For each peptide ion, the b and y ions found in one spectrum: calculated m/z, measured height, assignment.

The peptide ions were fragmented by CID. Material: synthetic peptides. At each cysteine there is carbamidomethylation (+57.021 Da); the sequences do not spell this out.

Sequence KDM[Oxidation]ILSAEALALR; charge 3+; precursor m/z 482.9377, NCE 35
175.12 6 y1
236.67 6 y4 2+
272.18 10 y5 2+
288.20 46 y2
309.17 5 b5 2+
336.71 4 y6 2+
352.69 4 b6 2+
359.24 100 y3
372.22 8 y7 2+
388.20 5 b7 2+
391.16 2 b3
415.74 9 y8 2+
452.73 49 b8 2+
472.32 75 y4
488.24 10 b9 2+
504.25 11 b4
543.36 43 y5
544.79 99 b10 2+
580.30 56 b11 2+
617.33 19 b5
636.85 17 b12 2+
672.40 14 y6
704.36 10 b6
743.44 2 y7
775.40 11 b7
830.47 5 y8
904.44 12 b8
975.48 14 b9

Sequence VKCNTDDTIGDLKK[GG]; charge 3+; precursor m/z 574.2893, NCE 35
228.17 2 b2
337.70 4 y5 2+
359.66 1 b6 2+
388.20 1 b3
389.25 5 y2
394.24 8 y6 2+
417.18 3 b7 2+
444.76 3 y7 2+
467.70 9 b8 2+
502.33 14 y3
524.24 12 b9 2+
552.75 4 b10 2+
559.79 4 y9 2+
603.29 2 b5
610.31 4 y10 2+
617.36 19 y4
666.81 2 b12 2+
667.33 1 y11 2+
674.38 100 y5
718.32 4 b6
747.35 11 y12 2+
787.47 14 y6
811.40 1 y13 2+
833.35 5 b7
888.51 2 y7
934.39 17 b8
1047.48 2 b9

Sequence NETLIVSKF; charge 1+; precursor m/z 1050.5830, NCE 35
294.18 1 y2
345.14 10 b3
381.21 12 y3
458.22 31 b4
480.28 37 y4
571.31 100 b5
593.37 24 y5
670.38 78 b6
706.45 12 y6
757.41 43 b7
807.50 39 y7
885.50 24 b8
936.54 5 y8

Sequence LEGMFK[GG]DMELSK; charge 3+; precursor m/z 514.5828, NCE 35
234.14 4 y2
243.13 13 b2
300.16 2 b3
347.23 4 y3
410.70 1 b6 2+
431.20 2 b4
468.22 4 b7 2+
476.27 13 y4
482.74 10 y7 2+
556.28 10 y8 2+
578.26 4 b5
598.26 2 b9 2+
607.31 6 y5
621.80 2 y9 2+
650.31 100 y10 2+
654.80 1 b10 2+
698.32 1 b11 2+
714.83 24 y11 2+
722.34 12 y6

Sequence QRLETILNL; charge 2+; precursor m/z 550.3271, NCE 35
246.14 39 y2
285.17 3 b2
359.23 31 y3
371.22 6 b6 2+
398.25 2 b3
427.76 31 b7 2+
472.31 7 y4
484.78 89 b8 2+
527.29 40 b4
573.36 7 y5
628.34 11 b5
702.40 1 y6
741.43 77 b6
815.49 3 y7
854.51 100 b7
968.55 8 b8

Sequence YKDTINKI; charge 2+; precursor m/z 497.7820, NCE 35
244.17 2 y4 2+
254.62 1 b4 2+
260.20 8 y2
292.17 38 b2
311.17 2 b5 2+
374.24 13 y3
407.19 23 b3
416.25 22 y7 2+
432.23 29 b7 2+
487.32 8 y4
508.24 2 b4
588.37 28 y5
621.32 15 b5
703.40 100 y6
735.37 14 b6
831.49 4 y7
863.46 15 b7

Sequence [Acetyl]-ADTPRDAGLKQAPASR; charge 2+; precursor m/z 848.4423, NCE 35
430.24 4 y4
470.23 3 b9 2+
499.79 1 y10 2+
501.28 3 y5
583.28 2 b5
629.34 3 y6
635.35 2 y12 2+
683.88 10 y13 2+
698.31 10 b6
717.87 1 b14 2+
734.40 100 y14 2+
757.43 3 y7
769.35 1 b7
791.92 3 y15 2+
826.37 15 b8
927.54 2 y9
939.45 3 b9
998.57 16 y10
1067.55 2 b10
1113.60 5 y11
1195.61 1 b11
1266.64 3 b12

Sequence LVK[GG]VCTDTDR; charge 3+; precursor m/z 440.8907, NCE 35
175.12 2 y1
213.16 17 b2
277.69 3 b4 2+
290.15 3 y2
304.14 4 y5 2+
357.70 16 b5 2+
384.15 11 y6 2+
391.19 10 y3
408.23 7 b6 2+
433.69 6 y7 2+
455.30 4 b3
465.74 8 b7 2+
506.22 13 y4
554.37 100 b4
573.78 1 b9 2+
604.29 12 y9 2+
607.27 17 y5
714.40 2 b5
767.30 1 y6

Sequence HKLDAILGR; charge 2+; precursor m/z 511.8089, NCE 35
175.12 1 y1
232.14 2 y2
266.16 18 b2
345.22 3 y3
379.25 6 b3
443.28 39 y8 2+
458.31 6 y4
494.27 22 b4
529.35 24 y5
565.31 3 b5
644.37 30 y6
678.39 4 b6
757.46 100 y7
791.48 3 b7
848.50 2 b8
885.55 14 y8

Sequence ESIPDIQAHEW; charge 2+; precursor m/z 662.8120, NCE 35
205.10 2 y1
330.17 4 b3
334.14 1 y2
471.20 5 y3
496.25 1 b9 2+
498.23 100 y8 2+
542.24 9 y4
554.77 13 y9 2+
560.77 7 b10 2+
670.29 9 y5
783.38 6 y6
898.41 3 y7
995.46 61 y8
1120.53 2 b10